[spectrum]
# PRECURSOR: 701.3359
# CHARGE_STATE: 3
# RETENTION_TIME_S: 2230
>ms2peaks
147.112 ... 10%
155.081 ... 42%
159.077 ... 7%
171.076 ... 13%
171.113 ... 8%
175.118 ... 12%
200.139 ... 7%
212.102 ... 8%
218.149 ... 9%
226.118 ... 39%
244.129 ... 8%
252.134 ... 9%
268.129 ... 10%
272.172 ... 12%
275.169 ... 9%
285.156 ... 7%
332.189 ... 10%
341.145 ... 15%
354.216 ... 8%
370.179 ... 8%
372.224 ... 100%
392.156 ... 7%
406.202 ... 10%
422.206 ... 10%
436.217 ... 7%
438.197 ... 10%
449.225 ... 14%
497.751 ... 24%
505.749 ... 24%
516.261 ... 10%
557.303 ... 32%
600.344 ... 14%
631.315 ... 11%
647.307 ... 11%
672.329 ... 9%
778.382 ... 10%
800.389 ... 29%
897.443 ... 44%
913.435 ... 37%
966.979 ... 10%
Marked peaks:
  372.224 y4
  897.443 y10
  155.081 internal PG
  226.118 internal QP
  557.303 y6
  800.389 y9
  497.751 y11^2+
  341.145 b4
  449.225 y10^2+
  171.076 internal P(+15.99)G
  438.197 b5
  147.112 y1
  268.129 internal GPP(+15.99)
  275.169 y3
  672.329 y7
  252.134 internal PGP
  218.149 y2
  354.216 y4-18
  436.217 internal PP(+15.99)GPA
  200.139 y2-18
  159.077 a2
Top hit: GEPGPP(+15.99)GPAGFAGPPGADGQPGAK
Estimated confidence: very low
Next best: GEPGPPGPAGFAGPP(+15.99)GADGQPGAK, very low
Positional isomers that this scan does not fully resolve.

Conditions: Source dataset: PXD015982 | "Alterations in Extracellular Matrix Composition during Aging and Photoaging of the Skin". The sample was taken from Homo sapiens. Conditions of this sample: material: skin, hip. The peptides result from digestion with trypsin. The instrument was LTQ Orbitrap Velos.